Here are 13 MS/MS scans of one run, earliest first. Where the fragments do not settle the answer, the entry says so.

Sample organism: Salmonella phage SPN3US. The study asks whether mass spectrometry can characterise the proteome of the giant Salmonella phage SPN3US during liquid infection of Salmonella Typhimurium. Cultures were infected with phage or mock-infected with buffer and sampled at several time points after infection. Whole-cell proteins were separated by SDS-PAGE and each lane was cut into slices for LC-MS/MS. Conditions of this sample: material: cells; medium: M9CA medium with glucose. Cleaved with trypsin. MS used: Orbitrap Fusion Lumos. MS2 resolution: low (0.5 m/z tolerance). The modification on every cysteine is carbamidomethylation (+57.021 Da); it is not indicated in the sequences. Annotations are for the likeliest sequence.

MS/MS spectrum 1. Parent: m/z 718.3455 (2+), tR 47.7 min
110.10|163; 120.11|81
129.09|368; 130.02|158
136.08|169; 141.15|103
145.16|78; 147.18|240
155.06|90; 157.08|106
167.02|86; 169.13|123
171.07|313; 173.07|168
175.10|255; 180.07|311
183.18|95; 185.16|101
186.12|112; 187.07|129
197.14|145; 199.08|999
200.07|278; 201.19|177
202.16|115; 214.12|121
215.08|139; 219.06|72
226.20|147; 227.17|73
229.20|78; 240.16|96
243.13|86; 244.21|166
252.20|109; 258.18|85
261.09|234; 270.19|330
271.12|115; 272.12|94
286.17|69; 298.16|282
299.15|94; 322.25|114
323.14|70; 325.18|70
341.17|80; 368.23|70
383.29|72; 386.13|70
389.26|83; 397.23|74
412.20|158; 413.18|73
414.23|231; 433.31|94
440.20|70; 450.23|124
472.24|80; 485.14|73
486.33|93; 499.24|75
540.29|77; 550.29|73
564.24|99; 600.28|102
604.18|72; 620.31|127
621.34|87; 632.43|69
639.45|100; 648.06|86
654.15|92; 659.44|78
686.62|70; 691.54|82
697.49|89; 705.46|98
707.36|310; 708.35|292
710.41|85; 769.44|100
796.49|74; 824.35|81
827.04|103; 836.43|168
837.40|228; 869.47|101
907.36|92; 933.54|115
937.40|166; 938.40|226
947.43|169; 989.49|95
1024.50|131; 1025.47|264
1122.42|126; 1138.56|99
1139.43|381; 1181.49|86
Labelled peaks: 120.11 = immonium F | 157.08 = y1-H2O | 171.07 = a2 | 175.10 = y1 | 199.08 = b2 | 270.19 = a3 | 298.16 = b3 | 322.25 = y2 | 412.20 = b4 | 450.23 = y3 | 499.24 = b5 | 600.28 = b6 | 620.31 = y5 | 648.06 = y12++ | 707.36 = y6 | 836.43 = y7 | 937.40 = y8 | 1024.50 = y9 | 1138.56 = y10
Ranking:
1. [Delta:H(2)C(2)]-DGVNSTESGLQFR (prob. 85%)
Mods: an acetaldehyde adduct on the N-terminus; Calculated monoisotopic mass: 1434.6739 Da; Precursor error: +1.8 ppm; Cleavages seen: 11 of 12

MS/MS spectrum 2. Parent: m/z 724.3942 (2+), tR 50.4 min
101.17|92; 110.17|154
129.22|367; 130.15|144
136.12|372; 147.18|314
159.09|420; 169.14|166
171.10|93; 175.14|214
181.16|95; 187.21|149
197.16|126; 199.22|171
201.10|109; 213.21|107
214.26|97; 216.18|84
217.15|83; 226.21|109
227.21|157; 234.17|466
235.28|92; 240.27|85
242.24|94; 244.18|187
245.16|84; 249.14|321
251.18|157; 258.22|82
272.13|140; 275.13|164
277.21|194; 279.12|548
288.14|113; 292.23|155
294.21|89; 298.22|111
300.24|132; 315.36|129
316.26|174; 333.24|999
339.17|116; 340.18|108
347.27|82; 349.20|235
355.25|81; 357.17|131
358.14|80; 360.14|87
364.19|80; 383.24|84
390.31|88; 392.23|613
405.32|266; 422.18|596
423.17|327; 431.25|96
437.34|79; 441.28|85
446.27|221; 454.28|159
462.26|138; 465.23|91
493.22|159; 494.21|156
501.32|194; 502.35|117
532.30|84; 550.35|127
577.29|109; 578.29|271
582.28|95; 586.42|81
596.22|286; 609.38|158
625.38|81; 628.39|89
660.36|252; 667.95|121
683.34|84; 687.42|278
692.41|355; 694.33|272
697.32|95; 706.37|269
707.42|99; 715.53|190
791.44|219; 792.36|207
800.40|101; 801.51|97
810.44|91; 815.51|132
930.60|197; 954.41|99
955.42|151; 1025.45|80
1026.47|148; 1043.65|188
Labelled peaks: 129.22 = y1-H2O | 136.12 = immonium Y | 147.18 = y1 | 216.18 = y2-H2O | 234.17 = y2 | 249.14 = a2 | 277.21 = b2 | 349.20 = y3 | 405.32 = b3 | 462.26 = y4 | 501.32 = b4-NH3 | 586.42 = y10++ | 687.42 = y6 | 715.53 = parent-H2O++ | 815.51 = y7 | 930.60 = y8 | 1043.65 = y9
Ranking:
1. IYQLDKPQLN[Deamidated]SK (prob. 99%)
Mods: deamidation on N10; Molecular formula: C65H106N16O21; Calculated monoisotopic mass: 1446.7718 Da; Precursor error: +1.4 ppm; Cleavages seen: 9 of 11; Protein: Putative virion structural protein 2 (SPN3US_0048, G5DEE1)

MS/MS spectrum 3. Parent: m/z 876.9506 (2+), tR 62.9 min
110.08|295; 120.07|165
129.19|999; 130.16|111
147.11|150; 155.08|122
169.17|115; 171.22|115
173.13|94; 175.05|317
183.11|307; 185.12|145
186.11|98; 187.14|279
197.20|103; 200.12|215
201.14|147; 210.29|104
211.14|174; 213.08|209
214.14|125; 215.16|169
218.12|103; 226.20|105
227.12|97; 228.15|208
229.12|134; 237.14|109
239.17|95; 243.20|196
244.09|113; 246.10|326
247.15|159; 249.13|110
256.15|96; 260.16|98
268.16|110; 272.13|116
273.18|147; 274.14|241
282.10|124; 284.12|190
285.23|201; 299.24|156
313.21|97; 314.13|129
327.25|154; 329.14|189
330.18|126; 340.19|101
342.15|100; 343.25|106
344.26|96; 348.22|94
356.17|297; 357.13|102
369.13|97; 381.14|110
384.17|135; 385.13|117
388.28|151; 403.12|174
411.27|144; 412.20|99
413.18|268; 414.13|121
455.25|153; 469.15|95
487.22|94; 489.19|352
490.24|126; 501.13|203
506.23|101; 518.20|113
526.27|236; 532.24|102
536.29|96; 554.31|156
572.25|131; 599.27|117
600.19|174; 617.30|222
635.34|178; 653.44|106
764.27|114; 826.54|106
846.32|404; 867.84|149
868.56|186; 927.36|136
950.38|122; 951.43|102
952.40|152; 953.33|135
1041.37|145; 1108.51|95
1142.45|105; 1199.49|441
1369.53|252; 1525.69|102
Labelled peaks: 175.05 = y1 | 200.12 = a2 | 211.14 = b2-NH3 | 228.15 = b2 | 268.16 = b3-NH3 | 285.23 = b3 | 356.17 = a4 | 384.17 = b4 | 413.18 = a5 | 489.19 = y3-NH3 | 490.24 = y3-NH3 13C | 506.23 = y3 | 526.27 = a6 | 536.29 = b6-H2O | 554.31 = b6 | 617.30 = y4-H2O | 635.34 = y4 | 764.27 = y5 | 826.54 = b9 | 867.84 = parent-H2O++ | 927.36 = y6 | 1041.37 = y7 | 1142.45 = y8 | 1199.49 = y9 | 1369.53 = y11 | 1525.69 = y13
Ranking:
1. KVGVGLGTNYEEW[Dioxidation]LR (prob. 90%)
Mods: dioxidation on W13; Molecular formula: C78H121N21O25; Calculated monoisotopic mass: 1751.8842 Da; Precursor error: +1.4 ppm; Cleavages seen: 11 of 14

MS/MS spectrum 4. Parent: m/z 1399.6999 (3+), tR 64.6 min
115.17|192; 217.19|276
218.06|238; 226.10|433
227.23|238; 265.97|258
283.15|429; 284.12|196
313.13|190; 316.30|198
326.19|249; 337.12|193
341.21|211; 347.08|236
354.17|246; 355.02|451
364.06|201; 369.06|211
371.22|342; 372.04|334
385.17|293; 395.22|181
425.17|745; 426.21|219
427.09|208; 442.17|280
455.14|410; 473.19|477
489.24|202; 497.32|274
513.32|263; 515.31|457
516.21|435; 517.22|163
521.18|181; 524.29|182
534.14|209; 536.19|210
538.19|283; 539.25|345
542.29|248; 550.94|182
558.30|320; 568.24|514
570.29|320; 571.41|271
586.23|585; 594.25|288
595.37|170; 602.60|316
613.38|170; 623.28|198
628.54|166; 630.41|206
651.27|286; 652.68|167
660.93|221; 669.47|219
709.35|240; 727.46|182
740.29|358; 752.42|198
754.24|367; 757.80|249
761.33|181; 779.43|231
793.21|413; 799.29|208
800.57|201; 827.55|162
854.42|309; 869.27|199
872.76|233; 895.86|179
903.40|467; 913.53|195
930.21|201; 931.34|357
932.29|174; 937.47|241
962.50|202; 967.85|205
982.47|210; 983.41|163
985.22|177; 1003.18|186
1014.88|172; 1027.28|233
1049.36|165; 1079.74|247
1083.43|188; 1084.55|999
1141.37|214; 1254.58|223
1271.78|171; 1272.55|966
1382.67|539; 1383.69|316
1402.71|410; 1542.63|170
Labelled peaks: 623.28 = b6-NH3 | 709.35 = y5 | 752.42 = b7-NH3 | 869.27 = y6 | 913.53 = y15++ | 1014.88 = b19++ | 1027.28 = y17++ | 1084.55 = y18++ | 1141.37 = y9 | 1254.58 = y10
Ranking:
1. IAVIENEFGEVSVDDQLIGDRATQIKTLTNGCICCTR via the M+1 peak (prob. 25%)

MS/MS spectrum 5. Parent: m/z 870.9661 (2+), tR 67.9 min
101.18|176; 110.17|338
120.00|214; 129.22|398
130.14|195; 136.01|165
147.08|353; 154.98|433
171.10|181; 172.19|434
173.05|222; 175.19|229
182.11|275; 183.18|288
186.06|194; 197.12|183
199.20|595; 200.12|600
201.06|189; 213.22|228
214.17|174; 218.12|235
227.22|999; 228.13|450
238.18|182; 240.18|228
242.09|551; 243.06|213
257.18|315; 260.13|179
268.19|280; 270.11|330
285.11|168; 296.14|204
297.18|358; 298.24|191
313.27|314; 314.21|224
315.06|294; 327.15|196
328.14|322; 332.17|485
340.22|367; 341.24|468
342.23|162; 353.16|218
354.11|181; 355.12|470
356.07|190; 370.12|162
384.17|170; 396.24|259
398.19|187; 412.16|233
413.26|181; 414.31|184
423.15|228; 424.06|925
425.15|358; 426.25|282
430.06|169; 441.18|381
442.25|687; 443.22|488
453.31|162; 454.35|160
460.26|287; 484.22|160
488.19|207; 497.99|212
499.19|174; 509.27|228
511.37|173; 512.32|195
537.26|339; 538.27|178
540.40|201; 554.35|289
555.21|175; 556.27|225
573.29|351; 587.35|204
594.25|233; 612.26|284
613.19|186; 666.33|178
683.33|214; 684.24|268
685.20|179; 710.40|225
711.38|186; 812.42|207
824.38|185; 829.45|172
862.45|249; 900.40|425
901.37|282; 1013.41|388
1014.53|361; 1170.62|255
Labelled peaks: 147.08 = y1 | 172.19 = a2 | 182.11 = b2-H2O | 200.12 = b2 | 218.12 = y2 | 297.18 = b3-H2O | 315.06 = b3 | 332.17 = y3 | 355.12 = b4-NH3 | 441.18 = b5-H2O | 442.25 = y4-H2O | 460.26 = y4 | 556.27 = y5-NH3 | 573.29 = y5 | 612.26 = b7-NH3 | 683.33 = y6-H2O | 710.40 = b8-H2O | 812.42 = y7-NH3 | 824.38 = b9-NH3 | 829.45 = y7 | 900.40 = y8 | 901.37 = y8 13C | 1013.41 = y9
Ranking:
1. QAN[Deamidated]GSLGVLAQQLQNAK (prob. 65%)
2. Q[Deamidated]ANGSLGVLAQQLQNAK (prob. 15%)
These differ only in where the modification sits.

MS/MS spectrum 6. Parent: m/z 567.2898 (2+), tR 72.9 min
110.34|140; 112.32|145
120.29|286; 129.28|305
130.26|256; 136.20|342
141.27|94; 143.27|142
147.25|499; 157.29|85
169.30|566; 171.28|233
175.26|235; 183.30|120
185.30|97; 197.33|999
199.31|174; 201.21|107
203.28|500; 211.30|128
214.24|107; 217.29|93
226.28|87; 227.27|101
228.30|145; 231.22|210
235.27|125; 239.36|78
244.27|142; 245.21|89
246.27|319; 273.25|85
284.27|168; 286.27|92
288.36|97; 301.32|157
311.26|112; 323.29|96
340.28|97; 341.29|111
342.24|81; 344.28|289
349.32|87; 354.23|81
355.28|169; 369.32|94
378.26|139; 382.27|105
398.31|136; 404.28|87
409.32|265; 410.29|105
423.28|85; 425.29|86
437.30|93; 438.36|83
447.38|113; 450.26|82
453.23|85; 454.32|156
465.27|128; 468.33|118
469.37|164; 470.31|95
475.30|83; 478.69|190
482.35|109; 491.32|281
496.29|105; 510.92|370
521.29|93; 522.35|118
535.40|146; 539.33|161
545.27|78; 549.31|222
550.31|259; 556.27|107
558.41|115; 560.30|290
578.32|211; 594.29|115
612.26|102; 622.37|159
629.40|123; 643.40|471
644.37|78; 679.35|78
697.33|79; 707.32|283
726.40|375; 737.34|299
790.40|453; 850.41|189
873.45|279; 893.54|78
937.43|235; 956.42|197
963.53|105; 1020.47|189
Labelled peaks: none
Ranking: unknown

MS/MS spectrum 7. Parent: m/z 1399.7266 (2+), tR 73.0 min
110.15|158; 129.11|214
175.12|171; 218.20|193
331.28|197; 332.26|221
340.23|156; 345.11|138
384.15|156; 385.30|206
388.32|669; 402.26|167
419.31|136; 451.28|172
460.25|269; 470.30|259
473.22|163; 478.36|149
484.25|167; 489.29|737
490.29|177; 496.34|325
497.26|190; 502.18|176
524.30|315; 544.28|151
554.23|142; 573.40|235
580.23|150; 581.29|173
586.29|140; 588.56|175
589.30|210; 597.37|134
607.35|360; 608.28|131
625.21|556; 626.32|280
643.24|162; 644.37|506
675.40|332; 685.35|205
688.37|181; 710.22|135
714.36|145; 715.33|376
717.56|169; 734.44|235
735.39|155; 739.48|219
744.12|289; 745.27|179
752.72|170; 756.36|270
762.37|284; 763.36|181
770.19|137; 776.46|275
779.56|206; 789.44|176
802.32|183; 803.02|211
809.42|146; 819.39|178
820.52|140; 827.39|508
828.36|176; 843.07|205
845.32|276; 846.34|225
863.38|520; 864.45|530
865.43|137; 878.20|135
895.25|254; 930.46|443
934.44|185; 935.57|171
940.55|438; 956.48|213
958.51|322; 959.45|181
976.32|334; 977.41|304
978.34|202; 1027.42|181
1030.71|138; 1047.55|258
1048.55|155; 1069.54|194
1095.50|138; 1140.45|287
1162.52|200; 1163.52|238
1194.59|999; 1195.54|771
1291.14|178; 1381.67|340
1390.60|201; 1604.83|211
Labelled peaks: 110.15 = immonium H | 129.11 = y1-H2O | 218.20 = y2 | 331.28 = y3 | 388.32 = y4 | 489.29 = y5 | 490.29 = y5 13C | 524.30 = b5 | 597.37 = a6 | 607.35 = b6-H2O | 608.28 = b6-H2O 13C | 625.21 = b6 | 626.32 = b6 13C | 675.40 = y7 | 734.44 = a7 | 762.37 = b7 | 763.36 = b7 13C | 776.46 = y8 | 845.32 = b8-H2O | 863.38 = b8 or y9 | 934.44 = y10 | 958.51 = b9-H2O | 959.45 = b9-H2O 13C | 976.32 = b9 | 1047.55 = b10 | 1048.55 = b10 13C | 1162.52 = b11 | 1194.59 = y12 | 1195.54 = y12 13C
Ranking:
1. ALTTHTHTIADLDNVPYASTSVTGLAK via the M+1 peak (prob. 95%)
Mods: none; Molecular formula: C122H197N33O42; Calculated monoisotopic mass: 2796.4294 Da; Cleavages seen: 14 of 26; Protein: YomR (SPN3US_0168, G5DER1)

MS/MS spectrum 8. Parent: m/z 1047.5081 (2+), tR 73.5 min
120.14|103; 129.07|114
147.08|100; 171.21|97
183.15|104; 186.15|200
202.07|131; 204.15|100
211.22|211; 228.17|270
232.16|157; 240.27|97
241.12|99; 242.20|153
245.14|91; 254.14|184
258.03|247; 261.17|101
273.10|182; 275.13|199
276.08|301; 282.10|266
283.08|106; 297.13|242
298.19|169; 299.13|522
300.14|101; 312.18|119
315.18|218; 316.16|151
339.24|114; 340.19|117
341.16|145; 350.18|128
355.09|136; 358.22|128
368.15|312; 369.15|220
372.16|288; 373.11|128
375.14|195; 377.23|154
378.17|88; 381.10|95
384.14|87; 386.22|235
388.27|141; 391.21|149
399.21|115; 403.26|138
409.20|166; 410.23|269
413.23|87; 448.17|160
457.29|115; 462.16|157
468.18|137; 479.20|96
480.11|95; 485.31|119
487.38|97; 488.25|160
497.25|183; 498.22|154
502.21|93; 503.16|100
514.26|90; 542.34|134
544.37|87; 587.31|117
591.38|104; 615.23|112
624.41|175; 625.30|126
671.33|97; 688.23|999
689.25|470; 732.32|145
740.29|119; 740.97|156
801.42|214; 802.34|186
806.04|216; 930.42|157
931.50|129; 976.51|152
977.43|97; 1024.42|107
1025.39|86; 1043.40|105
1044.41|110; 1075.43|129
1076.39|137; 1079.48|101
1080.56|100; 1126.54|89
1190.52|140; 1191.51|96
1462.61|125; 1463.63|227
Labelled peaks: 120.14 = immonium F | 129.07 = y1-H2O | 147.08 = y1 | 186.15 = b2 | 276.08 = y2 | 282.10 = b3-NH3 | 299.13 = b3 | 377.23 = y3 | 399.21 = a4 | 409.20 = b4-H2O | 410.23 = b4-NH3 | 448.17 = y4 | 497.25 = b5-NH3 | 514.26 = b5 | 591.38 = y5 | 671.33 = y6-NH3 | 688.23 = y6 | 689.25 = y6 13C | 801.42 = y7 | 930.42 = y8 | 1043.40 = y9 | 1190.52 = y10 | 1191.51 = y10 13C
Ranking:
1. QGLQSCTEFLELPE[Methyl]ATEK (prob. 65%)
2. QGLQSCTEFLELPEATE[Methyl]K (prob. 20%)
These differ only in where the modification sits.

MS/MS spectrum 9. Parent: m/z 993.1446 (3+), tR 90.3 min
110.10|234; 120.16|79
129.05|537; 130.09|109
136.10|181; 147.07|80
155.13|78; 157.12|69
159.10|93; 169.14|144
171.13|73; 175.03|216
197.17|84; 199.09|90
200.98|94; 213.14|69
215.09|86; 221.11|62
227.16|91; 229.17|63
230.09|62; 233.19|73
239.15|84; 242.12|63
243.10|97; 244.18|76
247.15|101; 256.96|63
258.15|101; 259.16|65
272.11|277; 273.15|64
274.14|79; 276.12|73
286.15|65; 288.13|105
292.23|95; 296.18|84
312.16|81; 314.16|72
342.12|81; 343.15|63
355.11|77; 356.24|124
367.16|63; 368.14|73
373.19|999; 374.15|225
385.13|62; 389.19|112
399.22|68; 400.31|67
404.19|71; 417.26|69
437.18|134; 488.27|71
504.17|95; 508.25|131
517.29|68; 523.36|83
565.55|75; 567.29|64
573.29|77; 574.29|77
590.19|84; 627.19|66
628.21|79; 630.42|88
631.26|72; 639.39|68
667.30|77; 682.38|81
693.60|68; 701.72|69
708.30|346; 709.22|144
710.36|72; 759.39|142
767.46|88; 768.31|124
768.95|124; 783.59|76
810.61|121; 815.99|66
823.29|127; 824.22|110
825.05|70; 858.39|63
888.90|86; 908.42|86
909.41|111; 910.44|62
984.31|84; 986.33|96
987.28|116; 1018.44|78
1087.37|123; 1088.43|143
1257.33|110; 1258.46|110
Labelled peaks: 110.10 = immonium H | 136.10 = immonium Y | 147.07 = b2++ | 157.12 = y1-H2O | 159.10 = immonium W | 175.03 = y1 | 274.14 = b2-H2O | 276.12 = y2 | 292.23 = b2 | 342.12 = b6++ | 373.19 = y3 | 374.15 = y3 13C | 488.27 = y4 | 523.36 = b9++ | 682.38 = b6 | 708.30 = y6 | 709.22 = y6 13C | 768.31 = b13++ | 823.29 = y7 | 888.90 = b16++ | 908.42 = b8 | 986.33 = y8 | 1087.37 = y9
Ranking:
1. KYSSSELIHTWSDLAGLTYDGYDPTR via the M+2 peak (prob. 99%)
Mods: none; Molecular formula: C133H195N33O45; Calculated monoisotopic mass: 2974.3985 Da; Cleavages seen: 14 of 25

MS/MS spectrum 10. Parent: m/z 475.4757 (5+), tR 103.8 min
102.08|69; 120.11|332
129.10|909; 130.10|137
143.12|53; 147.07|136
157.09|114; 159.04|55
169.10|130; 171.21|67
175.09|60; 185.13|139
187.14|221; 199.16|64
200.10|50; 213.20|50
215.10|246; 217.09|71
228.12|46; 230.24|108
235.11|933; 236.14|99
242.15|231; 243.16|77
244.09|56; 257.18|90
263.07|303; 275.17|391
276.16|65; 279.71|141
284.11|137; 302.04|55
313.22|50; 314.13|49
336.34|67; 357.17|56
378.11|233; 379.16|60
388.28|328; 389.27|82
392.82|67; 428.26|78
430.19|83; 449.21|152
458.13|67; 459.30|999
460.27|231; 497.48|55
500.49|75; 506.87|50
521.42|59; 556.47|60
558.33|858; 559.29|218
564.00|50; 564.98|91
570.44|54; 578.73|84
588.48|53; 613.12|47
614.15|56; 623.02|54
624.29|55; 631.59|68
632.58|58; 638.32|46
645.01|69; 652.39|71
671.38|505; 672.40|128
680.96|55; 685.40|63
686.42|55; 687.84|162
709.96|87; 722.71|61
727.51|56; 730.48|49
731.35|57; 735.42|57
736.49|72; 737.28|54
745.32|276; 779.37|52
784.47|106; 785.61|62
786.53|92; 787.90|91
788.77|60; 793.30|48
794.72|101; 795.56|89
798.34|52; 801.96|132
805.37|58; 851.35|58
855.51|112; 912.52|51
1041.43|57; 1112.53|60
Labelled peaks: none
Ranking: unassigned

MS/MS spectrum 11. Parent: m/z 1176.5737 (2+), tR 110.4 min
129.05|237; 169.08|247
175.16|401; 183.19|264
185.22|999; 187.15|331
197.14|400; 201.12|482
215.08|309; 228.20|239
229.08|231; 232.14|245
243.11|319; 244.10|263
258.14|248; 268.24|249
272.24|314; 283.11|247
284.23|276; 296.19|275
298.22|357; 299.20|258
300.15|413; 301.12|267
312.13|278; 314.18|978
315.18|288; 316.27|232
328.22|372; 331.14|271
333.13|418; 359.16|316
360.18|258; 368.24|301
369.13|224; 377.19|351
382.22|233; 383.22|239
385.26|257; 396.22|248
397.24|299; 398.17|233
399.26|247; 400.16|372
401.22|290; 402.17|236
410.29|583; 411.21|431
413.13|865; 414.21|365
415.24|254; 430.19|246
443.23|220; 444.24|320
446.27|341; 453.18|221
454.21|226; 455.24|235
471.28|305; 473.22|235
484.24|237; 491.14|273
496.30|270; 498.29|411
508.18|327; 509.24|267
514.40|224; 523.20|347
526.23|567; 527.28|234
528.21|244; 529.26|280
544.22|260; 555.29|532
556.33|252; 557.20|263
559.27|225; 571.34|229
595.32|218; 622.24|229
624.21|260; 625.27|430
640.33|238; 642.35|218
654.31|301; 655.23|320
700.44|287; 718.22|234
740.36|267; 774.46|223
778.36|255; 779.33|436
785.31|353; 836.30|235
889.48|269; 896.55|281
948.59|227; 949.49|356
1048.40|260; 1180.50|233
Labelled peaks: 169.08 = a2 | 175.16 = y1 | 197.14 = b2 | 258.14 = y2-H2O | 268.24 = a3 | 296.19 = b3 | 333.13 = y3 | 382.22 = a4 | 410.29 = b4 | 523.20 = b5 | 625.27 = y5 | 640.33 = y13++ | 740.36 = y6 | 896.55 = y8 | 1180.50 = y12
Ranking:
1. [Delta:H(2)C(2)]-LGVNIQCFDVGGGLGVDYEGTR (prob. 40%)

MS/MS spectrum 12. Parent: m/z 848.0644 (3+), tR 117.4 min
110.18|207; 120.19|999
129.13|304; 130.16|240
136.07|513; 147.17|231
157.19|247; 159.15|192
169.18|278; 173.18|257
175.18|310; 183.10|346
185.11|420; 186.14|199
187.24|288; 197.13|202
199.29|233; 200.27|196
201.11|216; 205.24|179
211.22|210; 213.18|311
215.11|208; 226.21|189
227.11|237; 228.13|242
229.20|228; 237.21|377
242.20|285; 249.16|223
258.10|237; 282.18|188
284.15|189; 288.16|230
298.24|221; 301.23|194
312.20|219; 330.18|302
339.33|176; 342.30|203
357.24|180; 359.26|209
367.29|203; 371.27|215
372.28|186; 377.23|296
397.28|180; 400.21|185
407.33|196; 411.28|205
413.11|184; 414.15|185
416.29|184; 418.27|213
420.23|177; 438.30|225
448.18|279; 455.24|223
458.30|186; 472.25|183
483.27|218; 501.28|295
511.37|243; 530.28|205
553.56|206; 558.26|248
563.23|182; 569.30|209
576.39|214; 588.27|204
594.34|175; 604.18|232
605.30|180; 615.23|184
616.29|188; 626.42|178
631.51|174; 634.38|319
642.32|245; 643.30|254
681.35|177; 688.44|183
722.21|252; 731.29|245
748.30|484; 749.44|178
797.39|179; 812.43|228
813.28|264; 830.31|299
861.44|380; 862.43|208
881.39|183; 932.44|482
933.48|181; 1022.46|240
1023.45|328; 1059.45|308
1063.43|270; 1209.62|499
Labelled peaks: 120.19 = immonium F | 129.13 = y1-H2O | 136.07 = immonium Y | 147.17 = y1 | 237.21 = b2 | 258.10 = y2-H2O or b4++ | 359.26 = b6++ or y3-H2O | 377.23 = y3 | 400.21 = b3 | 448.18 = y4 | 530.28 = b10++ | 563.23 = y5 | 588.27 = a5 | 616.29 = b5 | 634.38 = y6 | 731.29 = y7-NH3 or b14-H2O++ | 748.30 = y7 | 749.44 = y7 13C | 830.31 = b7 | 861.44 = y8 | 862.43 = y8 13C | 932.44 = y9 | 933.48 = y9 13C | 1059.45 = b10 | 1063.43 = y10
Ranking:
1. VHYDTTLN[Deamidated]GGFATTMALNADATEK (prob. 85%)
Mods: deamidation on N8; Molecular formula: C109H168N28O40S; Calculated monoisotopic mass: 2541.1693 Da; Precursor error: +0.8 ppm; Cleavages seen: 14 of 23

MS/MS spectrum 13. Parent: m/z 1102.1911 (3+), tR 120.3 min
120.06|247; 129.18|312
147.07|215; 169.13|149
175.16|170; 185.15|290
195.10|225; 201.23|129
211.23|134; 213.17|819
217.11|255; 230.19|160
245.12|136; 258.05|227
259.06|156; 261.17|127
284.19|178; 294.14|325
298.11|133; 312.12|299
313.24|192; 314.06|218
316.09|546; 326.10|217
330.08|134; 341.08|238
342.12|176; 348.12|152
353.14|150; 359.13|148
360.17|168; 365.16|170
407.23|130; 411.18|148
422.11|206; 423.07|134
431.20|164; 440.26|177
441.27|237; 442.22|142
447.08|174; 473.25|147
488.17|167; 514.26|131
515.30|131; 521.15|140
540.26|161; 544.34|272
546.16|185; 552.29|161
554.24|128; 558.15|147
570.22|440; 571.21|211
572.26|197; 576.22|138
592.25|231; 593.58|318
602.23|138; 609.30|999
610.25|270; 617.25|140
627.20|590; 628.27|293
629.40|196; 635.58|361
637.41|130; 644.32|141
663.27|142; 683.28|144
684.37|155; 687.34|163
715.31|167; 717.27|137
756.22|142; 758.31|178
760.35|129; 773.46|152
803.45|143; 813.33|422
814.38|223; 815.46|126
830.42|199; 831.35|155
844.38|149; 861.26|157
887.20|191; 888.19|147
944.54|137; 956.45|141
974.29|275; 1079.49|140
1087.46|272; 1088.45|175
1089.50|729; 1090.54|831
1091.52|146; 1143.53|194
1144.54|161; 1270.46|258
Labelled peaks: none
Ranking: unassigned